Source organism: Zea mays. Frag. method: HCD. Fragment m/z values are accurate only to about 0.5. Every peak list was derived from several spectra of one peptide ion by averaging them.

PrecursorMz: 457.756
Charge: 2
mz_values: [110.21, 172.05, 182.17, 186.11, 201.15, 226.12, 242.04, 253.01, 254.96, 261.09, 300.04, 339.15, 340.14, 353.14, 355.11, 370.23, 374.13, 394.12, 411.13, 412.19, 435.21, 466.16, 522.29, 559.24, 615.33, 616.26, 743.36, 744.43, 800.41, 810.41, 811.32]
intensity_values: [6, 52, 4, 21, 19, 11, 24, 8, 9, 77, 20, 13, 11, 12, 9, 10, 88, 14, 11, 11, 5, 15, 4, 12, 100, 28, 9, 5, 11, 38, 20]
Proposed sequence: NGQGAILGGK (very high, 99%)
PTMs: none | Chemical formula: C38H67N13O13 | Residues whose order the peaks leave open: G4-I6, G8-K10
Marked peaks: 172.05 b2, 186.11 y2-H2O, 261.09 y3, 300.04 b3, 339.15 b4-H2O, 374.13 y4, 411.13 b5-NH3, 615.33 y7, 616.26 y7 13C, 743.36 y8, 744.43 y8 13C, 800.41 y9